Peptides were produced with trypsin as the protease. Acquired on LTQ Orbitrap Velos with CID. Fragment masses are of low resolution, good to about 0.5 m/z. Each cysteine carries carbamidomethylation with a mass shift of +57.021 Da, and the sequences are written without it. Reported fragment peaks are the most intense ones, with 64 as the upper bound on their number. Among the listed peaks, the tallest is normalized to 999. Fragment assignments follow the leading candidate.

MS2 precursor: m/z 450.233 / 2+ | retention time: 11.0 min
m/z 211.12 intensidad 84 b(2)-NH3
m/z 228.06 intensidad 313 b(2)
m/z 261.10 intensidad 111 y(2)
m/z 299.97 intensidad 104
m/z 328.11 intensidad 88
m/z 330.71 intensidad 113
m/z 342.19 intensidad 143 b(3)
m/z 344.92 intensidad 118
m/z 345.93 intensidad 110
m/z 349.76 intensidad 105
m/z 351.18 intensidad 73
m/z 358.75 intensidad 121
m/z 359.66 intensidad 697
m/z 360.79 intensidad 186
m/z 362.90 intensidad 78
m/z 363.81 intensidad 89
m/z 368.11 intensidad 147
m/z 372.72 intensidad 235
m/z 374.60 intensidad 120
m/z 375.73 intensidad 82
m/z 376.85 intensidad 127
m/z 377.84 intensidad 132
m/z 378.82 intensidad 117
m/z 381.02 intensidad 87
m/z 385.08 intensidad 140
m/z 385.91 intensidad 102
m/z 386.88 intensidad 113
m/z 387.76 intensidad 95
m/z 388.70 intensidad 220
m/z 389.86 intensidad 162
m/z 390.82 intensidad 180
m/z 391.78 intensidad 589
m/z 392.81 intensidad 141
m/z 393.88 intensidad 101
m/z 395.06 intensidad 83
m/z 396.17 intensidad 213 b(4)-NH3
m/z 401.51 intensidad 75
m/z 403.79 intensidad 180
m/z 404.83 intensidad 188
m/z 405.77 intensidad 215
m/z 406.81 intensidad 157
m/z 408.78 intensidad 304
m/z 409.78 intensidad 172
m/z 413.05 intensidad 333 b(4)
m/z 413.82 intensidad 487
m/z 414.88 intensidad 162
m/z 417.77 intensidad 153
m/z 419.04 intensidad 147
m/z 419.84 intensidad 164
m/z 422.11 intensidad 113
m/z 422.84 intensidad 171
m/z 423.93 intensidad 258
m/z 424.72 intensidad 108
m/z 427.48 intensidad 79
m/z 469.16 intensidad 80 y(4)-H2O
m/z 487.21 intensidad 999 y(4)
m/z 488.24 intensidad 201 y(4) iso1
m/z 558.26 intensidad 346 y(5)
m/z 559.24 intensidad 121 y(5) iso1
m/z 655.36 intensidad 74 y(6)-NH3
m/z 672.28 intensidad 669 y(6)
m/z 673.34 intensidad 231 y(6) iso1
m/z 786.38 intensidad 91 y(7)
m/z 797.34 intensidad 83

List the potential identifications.
LNNAPENK, probability 0.99

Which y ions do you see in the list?
y2, y4, y5, y6 and y7.

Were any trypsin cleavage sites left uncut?
It has none.

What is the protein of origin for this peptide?
Protein p97 cilium adhesin (P97, Q601L9, Mesomycoplasma hyopneumoniae), residues 244 to 251.

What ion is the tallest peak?
m/z 487.21 is identified as y(4), representing the last 4 residues (PENK), charge 1+.